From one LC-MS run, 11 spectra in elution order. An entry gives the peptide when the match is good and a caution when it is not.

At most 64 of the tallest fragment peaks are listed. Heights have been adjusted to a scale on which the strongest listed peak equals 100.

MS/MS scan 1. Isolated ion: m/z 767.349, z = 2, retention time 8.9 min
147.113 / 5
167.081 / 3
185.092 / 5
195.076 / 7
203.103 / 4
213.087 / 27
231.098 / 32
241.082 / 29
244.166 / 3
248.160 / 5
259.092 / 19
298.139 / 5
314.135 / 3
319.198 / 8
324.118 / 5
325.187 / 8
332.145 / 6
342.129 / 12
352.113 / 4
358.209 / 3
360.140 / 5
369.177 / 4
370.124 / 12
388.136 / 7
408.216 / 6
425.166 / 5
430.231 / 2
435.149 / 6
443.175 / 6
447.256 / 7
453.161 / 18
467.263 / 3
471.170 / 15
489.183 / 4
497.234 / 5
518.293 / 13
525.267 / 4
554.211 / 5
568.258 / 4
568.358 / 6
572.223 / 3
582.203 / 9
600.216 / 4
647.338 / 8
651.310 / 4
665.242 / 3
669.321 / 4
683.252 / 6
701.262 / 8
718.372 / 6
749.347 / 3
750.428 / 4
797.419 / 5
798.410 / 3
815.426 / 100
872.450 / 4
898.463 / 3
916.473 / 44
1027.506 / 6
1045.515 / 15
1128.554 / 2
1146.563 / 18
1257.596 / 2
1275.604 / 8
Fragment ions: none made
Best hit: not identified

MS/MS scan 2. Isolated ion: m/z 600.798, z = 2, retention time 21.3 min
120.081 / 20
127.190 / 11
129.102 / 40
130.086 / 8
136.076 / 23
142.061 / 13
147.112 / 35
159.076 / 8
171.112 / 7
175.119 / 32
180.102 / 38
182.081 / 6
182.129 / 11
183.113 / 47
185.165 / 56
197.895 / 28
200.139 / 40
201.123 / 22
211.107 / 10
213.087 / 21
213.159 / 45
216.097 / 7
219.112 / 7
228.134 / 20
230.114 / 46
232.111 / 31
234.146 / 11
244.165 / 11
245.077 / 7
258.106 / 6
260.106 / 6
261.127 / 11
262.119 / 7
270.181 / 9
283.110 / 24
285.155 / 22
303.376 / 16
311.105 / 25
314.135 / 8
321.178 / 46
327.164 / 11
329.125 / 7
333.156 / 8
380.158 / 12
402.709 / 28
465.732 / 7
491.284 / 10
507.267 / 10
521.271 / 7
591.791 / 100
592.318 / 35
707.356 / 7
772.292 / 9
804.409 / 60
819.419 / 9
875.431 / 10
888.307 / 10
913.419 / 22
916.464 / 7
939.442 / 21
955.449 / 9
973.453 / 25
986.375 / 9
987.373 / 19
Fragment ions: none made
Best hit: no confident match

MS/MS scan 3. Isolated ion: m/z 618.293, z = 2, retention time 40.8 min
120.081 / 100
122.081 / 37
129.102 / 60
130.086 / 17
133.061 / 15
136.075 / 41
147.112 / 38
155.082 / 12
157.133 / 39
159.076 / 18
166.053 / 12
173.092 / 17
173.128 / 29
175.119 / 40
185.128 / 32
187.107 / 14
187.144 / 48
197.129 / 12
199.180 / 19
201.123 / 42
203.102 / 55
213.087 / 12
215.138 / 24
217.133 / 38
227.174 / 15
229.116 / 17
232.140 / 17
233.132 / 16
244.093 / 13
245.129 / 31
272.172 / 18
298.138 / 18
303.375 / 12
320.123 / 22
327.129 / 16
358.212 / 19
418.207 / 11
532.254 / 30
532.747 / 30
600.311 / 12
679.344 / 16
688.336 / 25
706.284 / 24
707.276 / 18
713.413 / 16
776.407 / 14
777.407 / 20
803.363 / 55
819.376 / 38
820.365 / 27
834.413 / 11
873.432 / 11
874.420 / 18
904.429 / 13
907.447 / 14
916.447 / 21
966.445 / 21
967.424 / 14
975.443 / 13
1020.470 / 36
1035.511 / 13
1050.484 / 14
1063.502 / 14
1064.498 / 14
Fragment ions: none made
Best hit: unidentified

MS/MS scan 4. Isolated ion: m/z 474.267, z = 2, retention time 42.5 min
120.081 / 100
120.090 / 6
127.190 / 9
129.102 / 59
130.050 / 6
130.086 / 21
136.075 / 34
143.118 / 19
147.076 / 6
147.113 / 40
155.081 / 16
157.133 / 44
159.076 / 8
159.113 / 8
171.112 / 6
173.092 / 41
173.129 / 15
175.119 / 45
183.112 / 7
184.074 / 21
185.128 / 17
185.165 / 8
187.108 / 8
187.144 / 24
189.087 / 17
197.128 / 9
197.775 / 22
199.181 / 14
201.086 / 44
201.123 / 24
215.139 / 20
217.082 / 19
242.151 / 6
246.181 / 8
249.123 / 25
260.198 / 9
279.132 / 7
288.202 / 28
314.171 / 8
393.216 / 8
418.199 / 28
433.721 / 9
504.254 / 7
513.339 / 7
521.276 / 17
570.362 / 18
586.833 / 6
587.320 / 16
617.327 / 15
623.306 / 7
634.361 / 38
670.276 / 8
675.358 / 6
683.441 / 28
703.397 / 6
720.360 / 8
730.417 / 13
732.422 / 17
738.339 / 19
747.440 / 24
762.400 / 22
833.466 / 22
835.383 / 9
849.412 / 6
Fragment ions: y1 (147.113), y2 (246.181), y3 (393.216), y4 (521.276), y5 (634.361), y6 (747.440), b2 (201.086), b3 (314.171), y1-H2O (129.102), y1-NH3 (130.086), y5-CH4SO (570.362), y5-NH3 (617.327), y6-CH4SO (683.441), y6-NH3 (730.417), a2 (173.092)
Best hit: AEILQM[Oxidation]VK
Confidence in the match: probable, 95%
Chemical formula: C41H74N10O13S

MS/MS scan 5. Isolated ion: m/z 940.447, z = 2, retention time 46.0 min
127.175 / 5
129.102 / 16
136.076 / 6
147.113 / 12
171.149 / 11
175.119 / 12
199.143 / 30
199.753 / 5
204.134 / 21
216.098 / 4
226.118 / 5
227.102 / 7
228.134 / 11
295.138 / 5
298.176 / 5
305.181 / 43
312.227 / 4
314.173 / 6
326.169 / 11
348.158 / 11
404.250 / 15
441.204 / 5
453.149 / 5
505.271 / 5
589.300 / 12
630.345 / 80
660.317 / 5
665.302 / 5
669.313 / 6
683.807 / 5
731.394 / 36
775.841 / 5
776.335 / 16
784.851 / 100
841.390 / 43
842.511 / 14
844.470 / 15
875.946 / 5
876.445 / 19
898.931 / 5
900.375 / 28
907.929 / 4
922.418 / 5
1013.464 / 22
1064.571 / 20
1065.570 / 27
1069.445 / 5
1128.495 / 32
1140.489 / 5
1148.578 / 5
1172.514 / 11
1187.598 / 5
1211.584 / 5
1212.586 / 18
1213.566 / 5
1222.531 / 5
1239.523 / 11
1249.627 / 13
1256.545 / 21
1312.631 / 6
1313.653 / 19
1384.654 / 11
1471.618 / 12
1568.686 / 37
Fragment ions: none made
Best hit: unassigned

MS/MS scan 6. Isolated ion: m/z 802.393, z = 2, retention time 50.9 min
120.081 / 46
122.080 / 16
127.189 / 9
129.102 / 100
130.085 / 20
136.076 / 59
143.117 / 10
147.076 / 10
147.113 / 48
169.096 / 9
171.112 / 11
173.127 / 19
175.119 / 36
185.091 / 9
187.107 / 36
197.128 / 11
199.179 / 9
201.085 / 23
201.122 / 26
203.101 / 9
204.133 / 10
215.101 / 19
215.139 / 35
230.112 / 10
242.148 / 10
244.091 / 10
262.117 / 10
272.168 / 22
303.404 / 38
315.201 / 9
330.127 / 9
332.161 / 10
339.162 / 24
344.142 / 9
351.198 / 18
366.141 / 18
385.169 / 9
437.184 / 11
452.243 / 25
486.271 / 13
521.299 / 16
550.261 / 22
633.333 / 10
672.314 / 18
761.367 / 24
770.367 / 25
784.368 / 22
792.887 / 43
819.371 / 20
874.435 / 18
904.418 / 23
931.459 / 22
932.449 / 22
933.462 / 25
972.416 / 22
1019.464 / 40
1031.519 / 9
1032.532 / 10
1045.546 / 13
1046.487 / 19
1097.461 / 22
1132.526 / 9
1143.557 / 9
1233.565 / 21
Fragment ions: none made
Best hit: unknown

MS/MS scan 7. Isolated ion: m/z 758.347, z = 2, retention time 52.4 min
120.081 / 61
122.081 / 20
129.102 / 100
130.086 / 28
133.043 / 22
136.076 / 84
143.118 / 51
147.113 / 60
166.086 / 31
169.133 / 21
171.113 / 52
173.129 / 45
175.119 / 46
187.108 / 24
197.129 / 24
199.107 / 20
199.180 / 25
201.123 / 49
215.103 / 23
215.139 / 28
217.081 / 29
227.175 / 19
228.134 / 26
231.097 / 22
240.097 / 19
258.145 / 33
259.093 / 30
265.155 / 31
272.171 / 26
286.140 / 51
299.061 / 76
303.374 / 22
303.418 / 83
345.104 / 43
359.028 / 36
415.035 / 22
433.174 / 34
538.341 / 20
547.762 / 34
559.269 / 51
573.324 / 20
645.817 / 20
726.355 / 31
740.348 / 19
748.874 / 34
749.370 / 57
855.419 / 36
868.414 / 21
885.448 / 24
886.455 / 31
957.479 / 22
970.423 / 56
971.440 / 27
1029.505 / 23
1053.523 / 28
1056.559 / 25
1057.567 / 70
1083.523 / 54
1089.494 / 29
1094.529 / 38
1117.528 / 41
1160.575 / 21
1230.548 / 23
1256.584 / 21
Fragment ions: y1 (147.113), y7 (855.419), y8 (970.423), y9 (1083.523), y10 (1230.548), b3 (286.140), b4 (433.174), y1-H2O (129.102), y1-NH3 (130.086), a3 (258.145), immonium Y (136.076)
Best hit: DGLM[Oxidation]LDSSEELYK
Confidence in the match: favoured, 80%

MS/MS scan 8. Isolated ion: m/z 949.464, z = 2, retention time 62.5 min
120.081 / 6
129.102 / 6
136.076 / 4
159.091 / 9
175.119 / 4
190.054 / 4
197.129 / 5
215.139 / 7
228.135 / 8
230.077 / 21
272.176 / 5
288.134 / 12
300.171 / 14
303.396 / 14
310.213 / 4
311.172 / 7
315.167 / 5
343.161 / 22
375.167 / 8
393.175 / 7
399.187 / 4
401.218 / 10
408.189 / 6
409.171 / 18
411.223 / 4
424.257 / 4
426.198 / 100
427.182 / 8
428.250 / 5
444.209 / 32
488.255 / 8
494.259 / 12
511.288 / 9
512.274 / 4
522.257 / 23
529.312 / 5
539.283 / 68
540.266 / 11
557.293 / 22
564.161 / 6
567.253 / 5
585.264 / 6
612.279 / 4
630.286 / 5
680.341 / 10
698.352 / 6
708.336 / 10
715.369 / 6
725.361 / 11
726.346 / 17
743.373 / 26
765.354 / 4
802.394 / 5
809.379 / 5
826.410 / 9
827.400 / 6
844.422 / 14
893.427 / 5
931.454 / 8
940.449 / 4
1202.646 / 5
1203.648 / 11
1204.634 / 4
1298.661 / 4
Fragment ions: none made
Best hit: no reliable match

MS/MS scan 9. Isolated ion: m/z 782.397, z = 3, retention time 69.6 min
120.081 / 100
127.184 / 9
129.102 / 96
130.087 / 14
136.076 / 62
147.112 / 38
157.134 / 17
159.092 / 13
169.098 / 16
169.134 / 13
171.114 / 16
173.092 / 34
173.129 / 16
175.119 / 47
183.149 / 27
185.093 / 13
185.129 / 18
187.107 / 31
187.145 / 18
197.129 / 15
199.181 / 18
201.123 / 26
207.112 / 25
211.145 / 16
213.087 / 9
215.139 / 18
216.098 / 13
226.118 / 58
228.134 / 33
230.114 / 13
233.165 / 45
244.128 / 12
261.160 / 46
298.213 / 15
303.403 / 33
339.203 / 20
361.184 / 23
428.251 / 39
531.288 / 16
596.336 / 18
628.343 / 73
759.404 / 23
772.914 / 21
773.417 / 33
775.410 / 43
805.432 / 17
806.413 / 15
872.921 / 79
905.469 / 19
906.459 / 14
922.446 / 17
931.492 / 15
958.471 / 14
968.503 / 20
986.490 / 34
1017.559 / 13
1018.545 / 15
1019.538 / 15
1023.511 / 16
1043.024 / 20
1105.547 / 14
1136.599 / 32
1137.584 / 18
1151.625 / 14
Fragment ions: y1 (175.119), y3 (361.184), y9 (1017.559), y16++ (872.921), y19++ (986.490), y20++ (1043.024), b2 (261.160), b20-H2O++ (1019.538), a2 (233.165), internal-IGG (228.134), immonium F (120.081)
Best hit: IFIGGLPDEADAESIKQSLADR
Confidence in the match: favoured, 65%

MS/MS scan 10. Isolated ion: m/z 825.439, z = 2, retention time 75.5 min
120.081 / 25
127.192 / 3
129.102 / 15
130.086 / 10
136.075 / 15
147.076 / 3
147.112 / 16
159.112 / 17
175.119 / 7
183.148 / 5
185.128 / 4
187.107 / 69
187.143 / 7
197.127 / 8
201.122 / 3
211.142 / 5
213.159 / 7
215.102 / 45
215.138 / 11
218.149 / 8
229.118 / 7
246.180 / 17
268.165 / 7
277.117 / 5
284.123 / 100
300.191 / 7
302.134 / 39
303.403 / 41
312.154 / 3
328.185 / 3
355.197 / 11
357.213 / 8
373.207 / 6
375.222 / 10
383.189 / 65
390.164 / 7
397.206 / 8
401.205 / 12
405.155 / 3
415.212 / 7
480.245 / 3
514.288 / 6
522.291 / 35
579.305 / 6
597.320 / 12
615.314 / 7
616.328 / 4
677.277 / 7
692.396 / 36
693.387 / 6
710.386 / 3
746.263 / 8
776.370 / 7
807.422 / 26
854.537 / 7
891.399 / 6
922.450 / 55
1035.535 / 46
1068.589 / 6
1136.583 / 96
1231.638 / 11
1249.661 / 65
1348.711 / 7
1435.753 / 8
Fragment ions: none made
Best hit: unassigned

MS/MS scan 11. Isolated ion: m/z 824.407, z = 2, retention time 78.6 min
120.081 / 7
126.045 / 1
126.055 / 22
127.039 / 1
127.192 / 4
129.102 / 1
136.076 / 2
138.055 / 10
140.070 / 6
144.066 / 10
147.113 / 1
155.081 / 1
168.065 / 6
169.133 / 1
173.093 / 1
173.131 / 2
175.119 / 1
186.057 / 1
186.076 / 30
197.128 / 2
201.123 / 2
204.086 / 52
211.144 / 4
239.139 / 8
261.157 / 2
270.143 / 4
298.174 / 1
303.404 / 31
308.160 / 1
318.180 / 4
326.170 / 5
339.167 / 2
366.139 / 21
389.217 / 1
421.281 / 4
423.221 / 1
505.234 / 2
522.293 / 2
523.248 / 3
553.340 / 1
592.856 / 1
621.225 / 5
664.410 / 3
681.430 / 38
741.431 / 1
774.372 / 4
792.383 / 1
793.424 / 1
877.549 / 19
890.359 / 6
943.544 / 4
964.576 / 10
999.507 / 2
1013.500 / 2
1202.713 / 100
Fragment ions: none made
Best hit: unidentified

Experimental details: Sample from Stylophora pistillata. Recorded for this sample: material: whole body tissue; treatment: seawater pCO2 ~480 ppm (control); time: 62 days; medium: seawater at 28 C; method: Q Exactive HF, label-free. The protease here was trypsin. The data were collected using HCD fragmentation.